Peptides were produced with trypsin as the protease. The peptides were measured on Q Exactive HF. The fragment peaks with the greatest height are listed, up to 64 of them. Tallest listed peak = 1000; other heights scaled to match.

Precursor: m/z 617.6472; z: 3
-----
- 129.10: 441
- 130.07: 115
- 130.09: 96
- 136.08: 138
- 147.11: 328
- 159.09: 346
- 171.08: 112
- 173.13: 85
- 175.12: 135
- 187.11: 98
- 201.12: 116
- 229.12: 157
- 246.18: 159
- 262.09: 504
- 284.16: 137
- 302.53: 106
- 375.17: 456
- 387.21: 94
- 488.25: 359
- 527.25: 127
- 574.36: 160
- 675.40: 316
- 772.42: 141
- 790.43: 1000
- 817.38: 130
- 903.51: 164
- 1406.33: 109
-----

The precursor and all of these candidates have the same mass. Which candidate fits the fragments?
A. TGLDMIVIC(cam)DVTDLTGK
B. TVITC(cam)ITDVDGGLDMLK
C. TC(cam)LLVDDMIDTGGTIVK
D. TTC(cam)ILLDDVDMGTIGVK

Result: C, TC(cam)LLVDDMIDTGGTIVK. b and y ions matched in the spectrum: 1 for A, 2 for B, 10 for C and 3 for D.

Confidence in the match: 0.99
Peak identities: y1 = 147.11, y2 = 246.18, y6 = 574.36, y7 = 675.40, y8 = 790.43, y9 = 903.51, b2 = 262.09, b3 = 375.17, b4 = 488.25, b7 = 817.38, y1-H2O = 129.10, y1-NH3 = 130.09, y8-H2O = 772.42, y8-NH3^2 = 387.21, internal ID-CO = 201.12, internal ID = 229.12